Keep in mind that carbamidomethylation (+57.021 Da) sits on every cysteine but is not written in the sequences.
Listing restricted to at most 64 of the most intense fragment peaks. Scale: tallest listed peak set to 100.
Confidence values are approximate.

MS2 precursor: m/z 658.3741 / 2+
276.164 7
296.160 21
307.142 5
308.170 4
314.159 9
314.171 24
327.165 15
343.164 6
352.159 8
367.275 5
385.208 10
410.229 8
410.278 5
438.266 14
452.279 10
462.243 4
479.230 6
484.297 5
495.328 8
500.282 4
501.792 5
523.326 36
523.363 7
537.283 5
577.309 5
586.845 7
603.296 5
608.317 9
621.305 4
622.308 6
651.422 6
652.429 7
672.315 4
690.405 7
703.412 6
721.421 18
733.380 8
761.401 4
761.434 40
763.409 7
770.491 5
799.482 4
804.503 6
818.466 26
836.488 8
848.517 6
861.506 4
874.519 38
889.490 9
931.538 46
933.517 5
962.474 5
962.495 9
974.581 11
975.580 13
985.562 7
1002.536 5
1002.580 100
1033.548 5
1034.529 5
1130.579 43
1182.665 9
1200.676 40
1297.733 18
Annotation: y3-H2O (296.160) | y3 (314.171) | internal GAPT (327.165) | y4 (385.208) | internal KPLA (410.278) | b10^2 (501.792) | internal PLAIGA (523.326) | b5 (577.309) | y8-H2O (721.421) | b7 (761.434) | y9 (836.488) | b8 (874.519) | b9 (931.538) | a10 (974.581) | a10 13C (975.580) | b10 (1002.580) | b12-H2O (1182.665) | b12 (1200.676)
Candidates:
- GFFKPLAIGAPTP 0.99
Modified residues: none
Chemical formula: C65H98N14O15
Theoretical neutral mass: 1314.7336 Da
Share of listed intensity explained: 55%
Backbone bonds with an ion: 7 of 12
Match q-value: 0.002
Protein: Citrate lyase beta subunit (CCNA_03094, A0A0H3CAR4)
Position in protein: 9-21
Measured neutral mass: 1314.734 Da
Order not fixed by the main ion series: G1-K4, L6-A7, P11-T12

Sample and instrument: The biological source of the sample is Caulobacter vibrioides NA1000. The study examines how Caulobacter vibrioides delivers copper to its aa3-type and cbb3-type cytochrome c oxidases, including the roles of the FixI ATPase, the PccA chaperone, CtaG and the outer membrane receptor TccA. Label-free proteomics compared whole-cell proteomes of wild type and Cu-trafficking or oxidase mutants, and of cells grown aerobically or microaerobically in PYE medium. Experimental condition: strain: NA1000; material: whole cells. Proteolytic enzyme: trypsin. What were the spectra measured on? timsTOF Pro.